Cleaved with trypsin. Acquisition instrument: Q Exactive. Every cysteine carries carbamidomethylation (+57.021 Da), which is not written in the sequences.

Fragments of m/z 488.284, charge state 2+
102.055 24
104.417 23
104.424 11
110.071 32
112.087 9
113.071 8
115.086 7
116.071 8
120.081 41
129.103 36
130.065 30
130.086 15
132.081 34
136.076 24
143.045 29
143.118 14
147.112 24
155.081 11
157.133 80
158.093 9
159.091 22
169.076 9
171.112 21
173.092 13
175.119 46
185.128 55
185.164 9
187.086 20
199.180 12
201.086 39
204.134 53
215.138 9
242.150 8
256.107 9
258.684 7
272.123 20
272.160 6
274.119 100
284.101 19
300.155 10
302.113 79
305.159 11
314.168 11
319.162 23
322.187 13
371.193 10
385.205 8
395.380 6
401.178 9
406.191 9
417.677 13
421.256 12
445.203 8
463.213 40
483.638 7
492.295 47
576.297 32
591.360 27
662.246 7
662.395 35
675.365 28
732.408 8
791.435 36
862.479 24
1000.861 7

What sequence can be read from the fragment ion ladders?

Precursor m/z 488.284 at 2+ works out to 974.553 Da neutral mass.

y ladder, starting at 19.018 for water plus a proton, read from the C-terminus:
y1 175.119: +156.101 = R
y2 322.187: +147.068 = F
y3 421.256: +99.069 = V
y4 492.295: +71.039 = A
y5 591.360: +99.065 = V
y6 662.395: +71.035 = A
y7 791.435: +129.040 = E
y8 862.479: +71.044 = A
MH+ - last y ion: 113.08 = L/I

From the N-terminus, the b series, with one proton (1.007) as its origin:
b2 185.128: +184.121 = maybe A + L/I; order not shown
b3 314.168: +129.040 = E
b4 385.205: +71.037 = A

The matched peptide is LAEAVAVFR, calculated mass 974.555 Da. Note that the steps do not separate L from I.

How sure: 99%
Interpreted peaks: 175.12 [y1+]; 322.19 [y2+]; 421.26 [y3+]; 492.30 [y4+]; 591.36 [y5+]; 662.40 [y6+]; 791.44 [y7+]; 862.48 [y8+]; 185.13 [b2+]; 314.17 [b3+]; 385.21 [b4+]; 158.09 [y1-NH3+]; 305.16 [y2-NH3+]; 157.13 [a2+]; 242.15 [internal AVA]; 272.12 [internal AEA]; 300.16 [internal EAV]; 371.19 [internal AEAV]; 102.06 [immonium E]; 112.09 [immonium R-NH3]; 120.08 [immonium F]